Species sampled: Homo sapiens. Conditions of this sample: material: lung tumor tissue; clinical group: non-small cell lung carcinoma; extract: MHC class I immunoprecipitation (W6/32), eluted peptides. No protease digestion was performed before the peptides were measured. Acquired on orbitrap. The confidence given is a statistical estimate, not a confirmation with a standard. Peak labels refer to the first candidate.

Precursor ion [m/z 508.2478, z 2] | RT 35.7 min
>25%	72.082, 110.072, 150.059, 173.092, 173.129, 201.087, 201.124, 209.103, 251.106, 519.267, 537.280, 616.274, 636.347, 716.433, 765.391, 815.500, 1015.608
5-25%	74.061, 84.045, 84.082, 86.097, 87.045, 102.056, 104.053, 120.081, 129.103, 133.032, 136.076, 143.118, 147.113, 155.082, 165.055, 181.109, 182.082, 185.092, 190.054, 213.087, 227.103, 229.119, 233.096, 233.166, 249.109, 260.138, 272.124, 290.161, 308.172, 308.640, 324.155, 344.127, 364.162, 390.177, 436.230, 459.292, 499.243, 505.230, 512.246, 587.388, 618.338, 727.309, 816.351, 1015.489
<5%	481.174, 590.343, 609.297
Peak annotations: 150.059 -> y1 +M; 251.106 -> y2 +T; 209.103 -> b2 +HA; 308.172 -> b3 +V; 436.230 -> b4 +Q; 537.280 -> b5 +T; 636.347 -> b6 +V; 765.391 -> b7 +E; 233.096 -> y2-H2O; 290.161 -> b3-H2O; 519.267 -> b5-H2O; 260.138 -> b5-H2O^2; 618.338 -> b6-H2O; 181.109 -> a2; 499.243 -> precursor-H2O^2; 1015.489 -> precursor; 72.082 -> immonium V; 74.061 -> immonium T; 84.045 -> immonium E-H2O; 102.056 -> immonium E; 104.053 -> immonium M; 110.072 -> immonium H
Top hit: HAVQTVETM
Assignment confidence: 99%
Other contenders: -
Theoretical neutral mass: 1014.4804 Da
Share of listed intensity explained: 38%
Backbone bonds with an ion: 7 of 8
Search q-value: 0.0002
Protein: Gem-associated protein 6 (GEMIN6, Q8WXD5)
Position in protein: 63-71
Species: Homo sapiens
Stretches of unproven order: H1-A2
Likely interfering peptide: SIVEKIQAK (2+, m/z 508.31): 147.113 -> y1; 201.124 -> b2; 459.292 -> y4; 587.388 -> y5; 716.433 -> y6; 815.500 -> y7